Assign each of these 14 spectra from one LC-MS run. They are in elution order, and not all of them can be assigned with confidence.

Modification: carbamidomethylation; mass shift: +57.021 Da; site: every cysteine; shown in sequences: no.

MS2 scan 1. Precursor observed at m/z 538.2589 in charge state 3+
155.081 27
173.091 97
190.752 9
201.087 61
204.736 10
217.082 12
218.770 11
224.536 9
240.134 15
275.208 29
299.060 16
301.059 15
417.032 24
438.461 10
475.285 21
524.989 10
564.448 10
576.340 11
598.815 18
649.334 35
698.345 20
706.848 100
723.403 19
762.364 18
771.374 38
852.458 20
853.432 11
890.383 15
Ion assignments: 275.208 is y(2) +KK, 475.285 is y(4) +AE, 576.340 is y(5) +T, 723.403 is y(6) +F, 852.458 is y(7) +E, 598.815 is y(10)++ +SEK, 649.334 is y(11)++ +T, 706.848 is y(12)++ +D, 771.374 is y(13)++ +E, 201.087 is b(2) +AE, 890.383 is b(8), 698.345 is y(12)-NH3++, 762.364 is y(13)-H2O++, 173.091 is a(2), 217.082 is int DT
Top candidate: AEDTSEKEFTAEKK
Certainty: 0.99
Share of listed intensity explained: 74%; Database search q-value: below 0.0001

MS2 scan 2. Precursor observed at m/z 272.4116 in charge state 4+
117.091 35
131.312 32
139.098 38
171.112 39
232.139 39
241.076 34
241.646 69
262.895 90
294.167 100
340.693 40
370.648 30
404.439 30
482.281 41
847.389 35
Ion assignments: 232.139 is y(2) +GR, 482.281 is y(4) +HI, 241.646 is y(4)++, 340.693 is y(6)++ +PT, 294.167 is b(2) +RH, 171.112 is int IG
Top candidate: RHLPTHIGR
Certainty: 0.99
Share of listed intensity explained: 50%; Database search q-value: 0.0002

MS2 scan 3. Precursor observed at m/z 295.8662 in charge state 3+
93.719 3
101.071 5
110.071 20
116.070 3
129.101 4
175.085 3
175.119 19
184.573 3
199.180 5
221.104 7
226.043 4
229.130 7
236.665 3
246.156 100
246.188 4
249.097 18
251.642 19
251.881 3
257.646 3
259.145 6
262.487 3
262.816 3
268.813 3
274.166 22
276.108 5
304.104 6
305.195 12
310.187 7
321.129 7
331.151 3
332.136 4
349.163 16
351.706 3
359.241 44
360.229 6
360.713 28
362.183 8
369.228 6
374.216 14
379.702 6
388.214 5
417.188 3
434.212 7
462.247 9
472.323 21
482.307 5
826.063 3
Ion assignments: 175.119 is y(1) +R, 246.156 is y(2) +A, 359.241 is y(3) +L, 229.130 is y(2)-NH3
Top candidate: KVVTVLAR
Certainty: 0.65
Not ruled out: KQRLLAR at M+1, 0.10
Different peptides fit this precursor.

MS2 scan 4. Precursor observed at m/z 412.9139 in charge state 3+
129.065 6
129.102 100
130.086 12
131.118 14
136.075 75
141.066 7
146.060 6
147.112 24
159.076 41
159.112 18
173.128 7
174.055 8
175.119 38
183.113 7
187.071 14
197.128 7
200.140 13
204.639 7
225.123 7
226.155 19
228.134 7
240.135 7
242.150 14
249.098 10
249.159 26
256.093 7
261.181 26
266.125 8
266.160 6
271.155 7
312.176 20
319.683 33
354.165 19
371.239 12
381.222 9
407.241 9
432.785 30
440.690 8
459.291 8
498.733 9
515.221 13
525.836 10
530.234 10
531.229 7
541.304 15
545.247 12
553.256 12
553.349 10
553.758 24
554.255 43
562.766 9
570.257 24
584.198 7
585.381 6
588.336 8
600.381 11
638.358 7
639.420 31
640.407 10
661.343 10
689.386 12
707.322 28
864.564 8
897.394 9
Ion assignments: 147.112 is y(1) +K, 639.420 is y(6), 864.564 is y(8) +PK, 432.785 is y(8)++, 525.836 is y(10)++ +SV, 187.071 is b(2) +DA, 129.102 is y(1)-H2O, 130.086 is y(1)-NH3, 256.093 is b(3)-H2O, 159.076 is a(2), 407.241 is precursor-NH3+++
Top candidate: DASVPKPGPLKK
Certainty: 0.90
Share of listed intensity explained: 27%; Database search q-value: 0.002

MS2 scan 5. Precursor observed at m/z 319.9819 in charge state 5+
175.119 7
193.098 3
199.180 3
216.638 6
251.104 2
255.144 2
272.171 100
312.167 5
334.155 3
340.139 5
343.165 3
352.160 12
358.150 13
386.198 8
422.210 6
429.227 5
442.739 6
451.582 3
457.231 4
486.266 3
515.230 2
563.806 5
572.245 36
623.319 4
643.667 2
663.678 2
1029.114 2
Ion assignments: 175.119 is y(1) +R, 216.638 is y(3)++ +TR, 386.198 is y(6)++ +SHD, 442.739 is y(7)++ +I, 563.806 is y(9)++ +EI, 199.180 is a(2)
Top candidate: LIDKEIISHDTRR
Certainty: 0.90
Share of listed intensity explained: 14%; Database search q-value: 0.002

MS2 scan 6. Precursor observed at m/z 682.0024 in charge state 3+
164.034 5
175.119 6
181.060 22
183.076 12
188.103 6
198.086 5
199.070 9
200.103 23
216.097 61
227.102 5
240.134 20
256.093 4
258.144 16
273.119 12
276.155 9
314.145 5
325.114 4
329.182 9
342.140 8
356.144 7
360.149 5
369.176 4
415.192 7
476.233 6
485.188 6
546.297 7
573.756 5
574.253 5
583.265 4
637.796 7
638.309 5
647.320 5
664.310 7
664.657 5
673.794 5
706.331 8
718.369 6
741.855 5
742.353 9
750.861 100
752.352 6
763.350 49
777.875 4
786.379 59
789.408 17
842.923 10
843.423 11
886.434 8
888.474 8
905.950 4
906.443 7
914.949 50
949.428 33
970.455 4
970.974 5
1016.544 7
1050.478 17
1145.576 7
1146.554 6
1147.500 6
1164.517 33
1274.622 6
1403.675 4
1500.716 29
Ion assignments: 276.155 is y(2) +EK, 476.233 is y(4) +AE, 718.369 is y(6) +NK, 789.408 is y(7) +A, 888.474 is y(8) +V, 1016.544 is y(9) +Q, 1145.576 is y(10) +E, 1274.622 is y(11) +E, 1403.675 is y(12) +E, 1500.716 is y(13) +P, 750.861 is y(13)++, 786.379 is y(14)++ +A, 842.923 is y(15)++ +I, 886.434 is y(16)++ +S, 914.949 is y(17)++ +G, 216.097 is b(2) +SQ, 273.119 is b(3) +G, 360.149 is b(4) +S, 258.144 is y(2)-H2O, 741.855 is y(13)-H2O++, 742.353 is y(13)-NH3++, 777.875 is y(14)-NH3++, 905.950 is y(17)-H2O++, 906.443 is y(17)-NH3++, 970.455 is y(18)-NH3++, 198.086 is b(2)-H2O, 199.070 is b(2)-NH3, 256.093 is b(3)-NH3, 342.140 is b(4)-H2O, 752.352 is b(8)-H2O, 188.103 is a(2), 227.102 is int PE, 329.182 is int KAE, 356.144 is int PEE, 485.188 is int PEEE, 843.423 is y(15)++ iso1
Top candidate: SQGSIAPEEEQVANKAEEK
Certainty: 0.90
Share of listed intensity explained: 62%; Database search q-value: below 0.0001

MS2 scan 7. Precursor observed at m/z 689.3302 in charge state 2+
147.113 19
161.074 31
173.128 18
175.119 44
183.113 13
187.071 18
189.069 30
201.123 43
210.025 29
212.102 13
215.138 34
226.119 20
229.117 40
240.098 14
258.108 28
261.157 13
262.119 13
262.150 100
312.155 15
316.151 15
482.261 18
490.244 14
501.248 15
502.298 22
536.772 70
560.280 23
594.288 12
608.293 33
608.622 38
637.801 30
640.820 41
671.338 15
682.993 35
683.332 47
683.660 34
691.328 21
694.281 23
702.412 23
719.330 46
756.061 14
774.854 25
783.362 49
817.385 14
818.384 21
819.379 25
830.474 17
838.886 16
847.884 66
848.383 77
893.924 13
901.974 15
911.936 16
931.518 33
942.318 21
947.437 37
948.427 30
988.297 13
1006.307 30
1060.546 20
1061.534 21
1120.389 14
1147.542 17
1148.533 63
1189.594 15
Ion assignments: 147.113 is y(1) +K, 261.157 is y(2) +N, 502.298 is y(4) +QL, 702.412 is y(6) +TV, 830.474 is y(7) +Q, 931.518 is y(8) +T, 1060.546 is y(9) +E, 1189.594 is y(10) +E, 189.069 is b(2) +GM, 161.074 is a(2)
Top candidate: GMEETQTVQLNK
Certainty: 0.90
Share of listed intensity explained: 12%; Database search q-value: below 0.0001

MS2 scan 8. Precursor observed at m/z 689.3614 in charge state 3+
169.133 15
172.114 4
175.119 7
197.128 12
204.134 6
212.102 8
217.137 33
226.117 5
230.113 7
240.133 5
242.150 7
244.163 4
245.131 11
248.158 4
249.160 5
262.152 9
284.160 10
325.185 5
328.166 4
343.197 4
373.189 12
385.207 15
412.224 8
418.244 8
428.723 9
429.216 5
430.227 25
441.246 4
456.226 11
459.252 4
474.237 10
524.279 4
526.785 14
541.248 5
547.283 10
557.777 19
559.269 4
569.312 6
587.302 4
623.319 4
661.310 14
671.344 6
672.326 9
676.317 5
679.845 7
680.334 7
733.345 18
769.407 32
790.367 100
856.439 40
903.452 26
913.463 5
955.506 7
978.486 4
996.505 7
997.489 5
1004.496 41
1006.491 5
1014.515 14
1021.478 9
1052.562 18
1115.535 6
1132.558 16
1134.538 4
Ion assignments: 204.134 is y(2) +GK, 430.227 is y(4) +PE, 559.269 is y(5) +E, 769.407 is y(7) +PI, 385.207 is y(7)++, 955.506 is y(9) +VS, 1052.562 is y(10) +P, 526.785 is y(10)++, 343.197 is b(6)++, 856.439 is b(8) +NG, 428.723 is b(8)++, 913.463 is b(9) +G, 1014.515 is b(10) +T, 412.224 is y(4)-H2O, 328.166 is y(6)-NH3++, 240.133 is b(2)-H2O, 996.505 is b(10)-H2O, 997.489 is b(10)-NH3, 547.283 is b(11)-H2O++, 284.160 is int PVS
Top candidate: EKLSQVNGGTPVSPIEPEGK
Certainty: 0.90
Share of listed intensity explained: 32%; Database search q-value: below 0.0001
Likely also present: MLQTLGGEEGVSR/2 at m/z 688.84, with 175.119 is y(1), 245.131 is b(2), 262.152 is y(2), 373.189 is b(3), 474.237 is b(4), 733.345 is y(7), 790.367 is y(8), 903.452 is y(9), 1004.496 is y(10), 1115.535 is b(11), 1132.558 is y(11)

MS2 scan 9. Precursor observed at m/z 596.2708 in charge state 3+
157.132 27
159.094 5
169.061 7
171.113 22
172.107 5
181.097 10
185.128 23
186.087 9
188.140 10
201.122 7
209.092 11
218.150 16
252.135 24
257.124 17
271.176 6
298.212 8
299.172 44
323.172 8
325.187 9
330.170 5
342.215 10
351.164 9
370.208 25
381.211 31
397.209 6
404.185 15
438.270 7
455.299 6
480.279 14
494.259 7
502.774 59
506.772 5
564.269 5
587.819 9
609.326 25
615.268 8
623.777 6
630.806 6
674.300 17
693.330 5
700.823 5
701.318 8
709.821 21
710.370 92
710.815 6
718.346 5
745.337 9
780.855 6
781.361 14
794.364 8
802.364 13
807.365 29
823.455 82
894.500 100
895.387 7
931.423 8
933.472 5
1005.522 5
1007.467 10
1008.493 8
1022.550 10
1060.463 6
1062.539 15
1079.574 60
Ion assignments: 794.364 is y(7), 931.423 is y(8) +H, 1060.463 is y(9) +E, 623.777 is y(10)++ +W, 674.300 is y(11)++ +T, 709.821 is y(12)++ +A, 745.337 is y(13)++ +A, 780.855 is y(14)++ +A, 615.268 is y(10)-NH3++, 209.092 is b(2)-H2O, 351.164 is b(4)-H2O, 159.094 is imm(W)
Top candidate: EPAAATWEHTWSEGSK
Certainty: 0.90
Share of listed intensity explained: 11%; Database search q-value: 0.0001
Likely also present: LGQALTEVYAK/2 at m/z 596.83, with 171.113 is b(2), 218.150 is y(2), 299.172 is b(3), 370.208 is b(4), 381.211 is y(3), 480.279 is y(4), 609.326 is y(5), 710.370 is y(6), 823.455 is y(7), 1022.550 is y(9), 1079.574 is y(10)

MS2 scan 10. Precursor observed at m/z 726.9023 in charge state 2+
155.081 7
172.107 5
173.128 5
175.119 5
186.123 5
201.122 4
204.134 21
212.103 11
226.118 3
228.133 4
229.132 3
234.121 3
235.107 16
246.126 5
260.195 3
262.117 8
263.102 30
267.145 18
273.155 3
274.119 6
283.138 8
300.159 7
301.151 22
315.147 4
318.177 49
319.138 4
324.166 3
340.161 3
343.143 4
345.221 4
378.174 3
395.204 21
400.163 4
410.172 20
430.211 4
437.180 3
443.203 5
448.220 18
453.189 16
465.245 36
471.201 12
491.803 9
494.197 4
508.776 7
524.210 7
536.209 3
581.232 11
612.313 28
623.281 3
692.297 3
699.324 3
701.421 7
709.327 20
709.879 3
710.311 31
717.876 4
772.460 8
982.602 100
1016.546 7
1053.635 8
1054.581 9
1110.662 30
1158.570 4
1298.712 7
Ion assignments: 175.119 is y(1) +R, 345.221 is y(3) +VA, 701.421 is y(7), 772.460 is y(8) +A, 982.602 is y(10) +PL, 491.803 is y(10)++, 1053.635 is y(11) +A, 1110.662 is y(12) +G, 1298.712 is y(14) +GM, 155.081 is b(2) +GP, 212.103 is b(3) +G, 343.143 is b(4) +M, 400.163 is b(5) +G, 471.201 is b(6) +A, 229.132 is y(2)-NH3, 453.189 is b(6)-H2O, 315.147 is a(4), 443.203 is a(6), 226.118 is int GAP
Top candidate: GPGMGAPLASVAVVAR
Certainty: 0.99
Share of listed intensity explained: 34%; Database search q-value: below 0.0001

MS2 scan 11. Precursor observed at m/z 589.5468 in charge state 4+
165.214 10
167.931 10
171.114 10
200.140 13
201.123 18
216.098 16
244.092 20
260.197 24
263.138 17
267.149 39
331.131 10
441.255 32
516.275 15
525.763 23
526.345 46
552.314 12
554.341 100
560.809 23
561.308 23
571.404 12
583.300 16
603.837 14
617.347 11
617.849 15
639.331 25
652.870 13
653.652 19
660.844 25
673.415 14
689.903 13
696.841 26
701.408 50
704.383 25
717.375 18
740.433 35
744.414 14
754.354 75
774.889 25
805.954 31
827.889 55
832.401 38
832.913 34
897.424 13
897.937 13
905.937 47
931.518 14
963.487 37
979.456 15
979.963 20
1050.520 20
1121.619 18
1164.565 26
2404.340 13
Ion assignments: 1050.520 is y(9), 525.763 is y(9)++, 1164.565 is y(10) +N, 639.331 is y(11)++ +L, 754.354 is y(13)++ +DD, 827.889 is y(14)++ +F, 441.255 is b(5), 554.341 is b(6) +I, 701.408 is b(7) +F, 696.841 is b(13)++, 526.345 is a(6), 673.415 is a(7)
Top candidate: RGIGGIFFDDLNSPSKEEAFR
Certainty: 0.90
Share of listed intensity explained: 38%; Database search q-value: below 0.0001

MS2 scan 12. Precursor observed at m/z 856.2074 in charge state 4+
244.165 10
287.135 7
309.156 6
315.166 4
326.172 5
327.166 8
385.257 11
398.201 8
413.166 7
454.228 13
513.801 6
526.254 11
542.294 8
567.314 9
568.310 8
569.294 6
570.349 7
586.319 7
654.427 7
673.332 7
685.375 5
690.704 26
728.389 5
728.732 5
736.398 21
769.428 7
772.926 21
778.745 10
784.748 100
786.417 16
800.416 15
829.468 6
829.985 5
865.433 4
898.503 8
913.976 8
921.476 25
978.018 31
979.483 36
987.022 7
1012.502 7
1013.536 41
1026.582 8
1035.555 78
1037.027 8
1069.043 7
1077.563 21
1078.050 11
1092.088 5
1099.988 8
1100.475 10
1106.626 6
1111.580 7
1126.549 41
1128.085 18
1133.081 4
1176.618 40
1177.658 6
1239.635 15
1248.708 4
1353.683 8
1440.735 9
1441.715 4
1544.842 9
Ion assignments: 244.165 is y(2) +PK, 1106.626 is y(11), 1177.658 is y(12) +A, 1248.708 is y(13) +A, 1544.842 is y(16) +PAQ, 772.926 is y(16)++, 829.468 is y(17)++ +L, 987.022 is y(20)++ +EGE, 1035.555 is y(21)++ +P, 690.704 is y(21)+++, 1092.088 is y(22)++ +L, 728.389 is y(22)+++, 287.135 is b(3) +TGQ, 542.294 is b(6) +VGV, 673.332 is b(7) +M, 786.417 is b(8) +L, 1012.502 is b(10) +PE, 1111.580 is b(11) +V, 1239.635 is b(12) +Q, 913.976 is y(19)-NH3++, 978.018 is y(20)-H2O++, 326.172 is int PEV, 413.166 is int PEGE, 454.228 is int PEVQ, 567.314 is int PEVQL
Top candidate: TGQVGVMLPEVQLPEGELPAQAAAGADLKGHLPK
Certainty: 0.90
Share of listed intensity explained: 36%; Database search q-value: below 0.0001
Likely also present: SAISNLFGGEPLSYTR/2 at m/z 856.43, with 586.319 is b(6), 736.398 is y(6), 865.433 is y(7), 979.483 is y(9), 1126.549 is y(10)

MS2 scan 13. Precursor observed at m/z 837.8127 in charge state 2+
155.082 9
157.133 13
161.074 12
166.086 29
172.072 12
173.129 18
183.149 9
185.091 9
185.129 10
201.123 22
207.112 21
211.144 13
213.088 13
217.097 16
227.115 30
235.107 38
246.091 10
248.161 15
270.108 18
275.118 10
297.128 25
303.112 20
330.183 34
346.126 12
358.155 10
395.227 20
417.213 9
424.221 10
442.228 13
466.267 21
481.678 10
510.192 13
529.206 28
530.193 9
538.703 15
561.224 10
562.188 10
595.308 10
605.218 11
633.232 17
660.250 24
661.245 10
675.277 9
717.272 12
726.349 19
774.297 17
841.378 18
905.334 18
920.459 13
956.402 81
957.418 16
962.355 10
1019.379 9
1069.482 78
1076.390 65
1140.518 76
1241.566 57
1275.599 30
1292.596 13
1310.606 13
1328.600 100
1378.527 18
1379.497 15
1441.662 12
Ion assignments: 166.086 is y(1) +F, 297.128 is y(2) +M, 213.088 is b(2) +DP, 270.108 is b(3) +G, 529.206 is b(6) +MGA, 660.250 is b(7) +M, 717.272 is b(8) +G, 774.297 is b(9) +G, 905.334 is b(10) +M, 962.355 is b(11) +G, 1019.379 is b(12) +G, 1076.390 is b(13) +G, 185.091 is a(2), 172.072 is int GGG, 246.091 is int GMG, 303.112 is int GGMG
Top candidate: DPGMGAMGGMGGGMGGGMF
Certainty: 0.95
Share of listed intensity explained: 23%; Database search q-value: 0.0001
Likely also present: FSISTAIDDMEAFTK/2 at m/z 838.39, with 235.107 is b(2), 248.161 is y(2), 395.227 is y(3), 466.267 is y(4), 595.308 is y(5), 726.349 is y(6), 841.378 is y(7), 956.402 is y(8), 1328.600 is y(12)

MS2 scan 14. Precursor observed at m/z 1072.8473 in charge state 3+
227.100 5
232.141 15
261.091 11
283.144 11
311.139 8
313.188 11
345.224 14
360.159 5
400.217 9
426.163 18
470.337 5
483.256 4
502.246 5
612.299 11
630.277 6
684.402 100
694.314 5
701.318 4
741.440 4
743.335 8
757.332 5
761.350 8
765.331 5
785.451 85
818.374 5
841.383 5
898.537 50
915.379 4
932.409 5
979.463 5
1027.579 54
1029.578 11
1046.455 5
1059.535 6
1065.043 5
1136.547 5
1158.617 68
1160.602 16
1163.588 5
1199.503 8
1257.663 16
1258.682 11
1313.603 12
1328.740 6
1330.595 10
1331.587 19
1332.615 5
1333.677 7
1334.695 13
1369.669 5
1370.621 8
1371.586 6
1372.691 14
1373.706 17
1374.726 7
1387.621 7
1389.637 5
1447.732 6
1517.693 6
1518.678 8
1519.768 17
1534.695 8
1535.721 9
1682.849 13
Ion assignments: 232.141 is y(2) +GR, 345.224 is y(3) +I, 684.402 is y(6) +PEI, 785.451 is y(7) +T, 898.537 is y(8) +I, 1027.579 is y(9) +E, 1158.617 is y(10) +M, 1372.691 is y(12) +DV, 1519.768 is y(13) +F, 1682.849 is y(14) +Y, 313.188 is b(3) +ALQ, 400.217 is b(4) +S, 761.350 is b(7) +TEM, 818.374 is b(8) +G, 932.409 is b(9) +N, 1046.455 is b(10) +N, 1330.595 is b(13) +GNL, 1387.621 is b(14) +G, 1534.695 is b(15) +F, 483.256 is b(5)-H2O, 612.299 is b(6)-H2O, 743.335 is b(7)-H2O, 915.379 is b(9)-NH3, 1199.503 is b(12)-H2O, 1370.621 is b(14)-NH3, 227.100 is int PE, 261.091 is int EM, 283.144 is int FY-CO, 311.139 is int FY, 360.159 is int VME, 426.163 is int YFD, 1373.706 is y(12) iso1
Top candidate: ALQSTEMGNNGNLGFYFDVMEITPEIIGR
Certainty: 0.99
Share of listed intensity explained: 72%; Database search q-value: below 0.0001

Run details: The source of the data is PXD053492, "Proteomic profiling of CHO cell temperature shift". The material is from Cricetulus griseus. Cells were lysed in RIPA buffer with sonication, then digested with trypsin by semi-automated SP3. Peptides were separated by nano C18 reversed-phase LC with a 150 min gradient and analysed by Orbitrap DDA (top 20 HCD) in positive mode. Conditions of this sample: strain: CHO-K1 (monoclonal antibody producing); material: cells; medium: SFM-II; treatment: 37 °C (no shift). Proteins were subjected to digestion with trypsin. Instrument: Orbitrap Eclipse, HCD.